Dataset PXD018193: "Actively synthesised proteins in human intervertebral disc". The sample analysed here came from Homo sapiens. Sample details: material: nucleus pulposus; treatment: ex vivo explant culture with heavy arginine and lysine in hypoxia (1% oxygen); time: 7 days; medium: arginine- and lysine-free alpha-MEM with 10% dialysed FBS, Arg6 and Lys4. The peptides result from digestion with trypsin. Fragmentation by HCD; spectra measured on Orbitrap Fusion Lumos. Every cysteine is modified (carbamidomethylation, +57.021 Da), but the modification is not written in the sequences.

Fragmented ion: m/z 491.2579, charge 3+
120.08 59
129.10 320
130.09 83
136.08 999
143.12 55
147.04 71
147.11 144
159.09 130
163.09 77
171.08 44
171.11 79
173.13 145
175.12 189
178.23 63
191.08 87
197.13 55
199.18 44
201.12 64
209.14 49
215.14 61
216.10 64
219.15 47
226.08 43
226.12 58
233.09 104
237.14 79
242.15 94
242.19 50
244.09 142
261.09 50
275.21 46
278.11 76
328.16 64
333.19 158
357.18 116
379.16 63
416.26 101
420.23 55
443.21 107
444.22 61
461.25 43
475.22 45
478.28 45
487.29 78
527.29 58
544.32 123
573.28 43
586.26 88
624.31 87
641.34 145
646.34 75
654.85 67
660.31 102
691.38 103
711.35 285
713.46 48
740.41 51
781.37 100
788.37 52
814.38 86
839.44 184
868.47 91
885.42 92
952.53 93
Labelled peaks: 147.11 y1 +K, 333.19 y2 +W, 461.25 y3 +Q, 624.31 y4 +Y, 711.35 y5 +S, 839.44 y6 +K, 420.23 y6++, 952.53 y7 +L, 654.85 y10++ +NEL, 278.11 b2 +YN, 129.10 y1-H2O, 130.09 y1-NH3, 444.22 y3-NH3, 646.34 y10-NH3++, 261.09 b2-NH3, 379.16 a3, 216.10 int(NE-CO), 226.08 int(NE-H2O), 242.19 int(LK), 244.09 int(NE), 357.18 int(NEL), 136.08 immonium Y, 159.09 immonium W
Assignment: YNELLKSYQWK
Assignment confidence: confident
Other possibilities: -
PTMs: none | Molecular formula: C70H102N16O19 | Monoisotopic mass: 1470.7507 Da | Mass error: +0.8 ppm | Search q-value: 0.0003 | Protein match: Clusterin (CLU, P10909) | Position in protein: 341-351 | Measured neutral mass: 1470.752 Da | Residues the ladder does not order: E3-L4